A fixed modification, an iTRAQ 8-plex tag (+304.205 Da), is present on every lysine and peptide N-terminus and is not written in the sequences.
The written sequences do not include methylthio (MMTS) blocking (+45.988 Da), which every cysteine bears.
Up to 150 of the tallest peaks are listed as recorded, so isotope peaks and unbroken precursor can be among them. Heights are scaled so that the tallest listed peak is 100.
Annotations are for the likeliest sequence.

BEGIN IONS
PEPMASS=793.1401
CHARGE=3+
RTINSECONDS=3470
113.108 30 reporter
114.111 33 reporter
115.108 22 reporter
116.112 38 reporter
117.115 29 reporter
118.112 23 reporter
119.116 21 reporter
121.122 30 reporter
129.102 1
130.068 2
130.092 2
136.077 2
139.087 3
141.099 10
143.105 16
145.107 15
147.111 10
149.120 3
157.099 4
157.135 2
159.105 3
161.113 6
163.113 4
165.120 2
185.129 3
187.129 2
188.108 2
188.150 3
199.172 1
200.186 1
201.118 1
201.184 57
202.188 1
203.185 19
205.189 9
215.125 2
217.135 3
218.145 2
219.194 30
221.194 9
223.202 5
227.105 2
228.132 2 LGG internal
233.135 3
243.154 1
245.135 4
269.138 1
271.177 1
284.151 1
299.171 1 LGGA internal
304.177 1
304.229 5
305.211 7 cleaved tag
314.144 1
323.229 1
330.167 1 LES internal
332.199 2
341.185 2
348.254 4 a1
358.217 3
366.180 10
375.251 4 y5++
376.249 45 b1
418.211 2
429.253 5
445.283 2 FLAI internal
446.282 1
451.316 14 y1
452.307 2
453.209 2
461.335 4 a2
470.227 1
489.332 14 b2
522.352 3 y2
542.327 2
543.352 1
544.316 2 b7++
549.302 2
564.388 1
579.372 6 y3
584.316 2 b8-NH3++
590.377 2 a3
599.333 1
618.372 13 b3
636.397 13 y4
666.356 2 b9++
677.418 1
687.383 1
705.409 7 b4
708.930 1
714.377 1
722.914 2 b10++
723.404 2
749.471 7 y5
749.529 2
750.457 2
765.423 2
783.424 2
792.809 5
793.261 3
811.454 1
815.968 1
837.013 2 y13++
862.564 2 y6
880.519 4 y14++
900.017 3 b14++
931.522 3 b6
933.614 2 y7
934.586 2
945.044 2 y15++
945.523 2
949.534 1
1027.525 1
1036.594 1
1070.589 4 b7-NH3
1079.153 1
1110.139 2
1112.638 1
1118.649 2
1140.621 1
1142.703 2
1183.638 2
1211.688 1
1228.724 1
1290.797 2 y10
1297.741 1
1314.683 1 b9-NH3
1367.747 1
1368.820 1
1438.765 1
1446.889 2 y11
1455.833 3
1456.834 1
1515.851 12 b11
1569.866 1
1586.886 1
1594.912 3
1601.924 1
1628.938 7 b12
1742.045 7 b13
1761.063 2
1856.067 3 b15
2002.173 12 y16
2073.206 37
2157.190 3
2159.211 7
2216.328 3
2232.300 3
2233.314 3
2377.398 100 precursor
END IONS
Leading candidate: ALESPERPFLAILGGAK (prob. 99%)
Modified residues: only the fixed ones | Precursor mass error: -0.2 ppm | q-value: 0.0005 | Species: Homo sapiens

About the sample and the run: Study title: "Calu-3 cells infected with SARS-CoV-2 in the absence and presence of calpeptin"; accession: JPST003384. Sample origin: Homo sapiens. Sample conditions: strain: Calu-3; material: cells. Enzyme used for proteolysis: trypsin. Data were collected on TripleTOF 5600.